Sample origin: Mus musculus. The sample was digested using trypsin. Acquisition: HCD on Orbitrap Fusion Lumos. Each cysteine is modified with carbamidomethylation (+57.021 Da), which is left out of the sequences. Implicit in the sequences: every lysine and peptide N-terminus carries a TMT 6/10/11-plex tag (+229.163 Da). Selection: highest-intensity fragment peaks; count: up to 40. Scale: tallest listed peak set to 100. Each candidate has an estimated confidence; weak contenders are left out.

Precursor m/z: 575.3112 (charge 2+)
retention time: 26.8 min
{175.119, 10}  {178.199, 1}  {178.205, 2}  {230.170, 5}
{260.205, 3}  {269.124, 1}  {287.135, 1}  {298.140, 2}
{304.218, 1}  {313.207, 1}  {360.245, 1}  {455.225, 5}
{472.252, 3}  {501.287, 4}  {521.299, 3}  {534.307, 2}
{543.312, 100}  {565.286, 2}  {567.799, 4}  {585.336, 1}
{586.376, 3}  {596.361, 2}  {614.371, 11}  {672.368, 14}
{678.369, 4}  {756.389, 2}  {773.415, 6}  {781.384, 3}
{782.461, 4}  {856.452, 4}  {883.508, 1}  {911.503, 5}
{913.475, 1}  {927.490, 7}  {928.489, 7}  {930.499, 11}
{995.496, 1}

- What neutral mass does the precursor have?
  Using (m/z − 1.00728) × 2, the mass is 1148.608 Da.

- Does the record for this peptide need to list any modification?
  Affirmative: oxidation on M1.

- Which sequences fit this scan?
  {"M(+15.99)TSLPAER": "99%"}

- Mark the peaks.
  y1 = 175.119, cleaved tag = 230.170, y2-NH3 = 287.135, internal-PAE = 298.140, y4-NH3 = 455.225, y4 = 472.252, b3-CH4SO = 501.287, precursor-CH4SO²⁺ = 543.312, b3 = 565.286, y5 = 585.336, b4-CH4SO = 614.371, y6 = 672.368, b4 = 678.369, y7-NH3 = 756.389, y7 = 773.415, b6-CH4SO = 782.461, b7-CH4SO = 911.503

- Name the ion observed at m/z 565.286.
  That's b3 at m/z 565.286, in other words the first 3 residues (MTS), charge 1+.

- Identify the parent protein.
  Glycylpeptide N-tetradecanoyltransferase 1 (Nmt1, O70310), residues 81 to 88.